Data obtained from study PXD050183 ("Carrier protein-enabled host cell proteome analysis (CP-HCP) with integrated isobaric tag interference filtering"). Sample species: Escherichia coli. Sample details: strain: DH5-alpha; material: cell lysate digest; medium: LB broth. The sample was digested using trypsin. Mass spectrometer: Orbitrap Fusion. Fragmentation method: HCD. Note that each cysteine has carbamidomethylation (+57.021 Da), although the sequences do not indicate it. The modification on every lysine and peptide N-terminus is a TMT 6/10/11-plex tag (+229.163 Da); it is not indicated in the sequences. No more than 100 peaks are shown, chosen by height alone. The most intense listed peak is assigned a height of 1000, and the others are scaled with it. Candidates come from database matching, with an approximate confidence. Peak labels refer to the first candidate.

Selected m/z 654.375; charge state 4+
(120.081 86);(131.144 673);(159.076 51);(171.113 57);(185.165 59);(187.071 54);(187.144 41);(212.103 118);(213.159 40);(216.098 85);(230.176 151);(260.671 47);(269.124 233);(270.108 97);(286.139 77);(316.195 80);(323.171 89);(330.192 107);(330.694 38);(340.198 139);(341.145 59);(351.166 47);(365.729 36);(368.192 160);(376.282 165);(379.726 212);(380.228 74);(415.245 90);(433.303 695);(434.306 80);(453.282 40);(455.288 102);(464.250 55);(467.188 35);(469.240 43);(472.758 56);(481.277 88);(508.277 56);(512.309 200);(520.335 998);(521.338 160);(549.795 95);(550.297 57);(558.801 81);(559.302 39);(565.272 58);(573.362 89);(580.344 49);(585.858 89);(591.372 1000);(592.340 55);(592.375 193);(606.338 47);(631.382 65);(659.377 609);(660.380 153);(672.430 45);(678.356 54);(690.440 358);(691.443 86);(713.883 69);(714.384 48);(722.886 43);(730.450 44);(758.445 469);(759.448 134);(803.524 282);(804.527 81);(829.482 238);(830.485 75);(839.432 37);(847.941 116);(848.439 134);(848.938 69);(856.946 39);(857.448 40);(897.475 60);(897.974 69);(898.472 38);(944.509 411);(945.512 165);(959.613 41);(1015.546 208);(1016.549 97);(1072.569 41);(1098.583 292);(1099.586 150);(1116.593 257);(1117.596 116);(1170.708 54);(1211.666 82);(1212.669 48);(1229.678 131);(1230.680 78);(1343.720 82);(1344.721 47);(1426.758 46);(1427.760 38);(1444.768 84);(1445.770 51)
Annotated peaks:
591.372 y4
520.335 y3
433.303 y2
131.144 tag reporter
659.377 b4
758.445 b5
944.509 b7
690.440 y5
1098.583 b9-H2O
803.524 y6
1116.593 b9
829.482 b6
269.124 int. PNG
1015.546 b8
512.309 b3
592.375 y4 iso1
945.512 b7 iso1
376.282 y1
368.192 int. PNGV
521.338 y3 iso1
660.380 b4 iso1
1099.586 b9-H2O iso1
759.448 b5 iso1
1229.678 b10
212.103 int. PN
1117.596 b9 iso1
455.288 b2
1016.549 b8 iso1
585.858 y10 2+
573.362 y4-H2O
481.277 int. PNGVL
120.081 F immonium
691.443 y5 iso1
216.098 int. NT
1444.768 b12
1211.666 b10-H2O
1343.720 b11
804.527 y6 iso1
434.306 y2 iso1
1230.680 b10 iso1
286.139 int. VAD
830.485 b6 iso1
631.382 a4
185.165 int. VL-CO
171.113 int. VA
1170.708 y10
187.071 int. AD
159.076 int. AS
1445.770 b12 iso1
1212.669 b10-H2O iso1
1344.721 b11 iso1
260.671 y3 2+
1426.758 b12-H2O
672.430 y5-H2O
730.450 a5
959.613 y8
213.159 int. VL
1427.760 b12-H2O iso1
Interpretation: PQGFVADATINTPNGVLVASGK
ID confidence: near certain
Modifications: only the fixed ones
Calculated monoisotopic mass: 2613.4532 Da
Share of listed intensity explained: 79%
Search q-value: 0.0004
Protein's organism: Escherichia coli
Precursor neutral mass: 2613.471 Da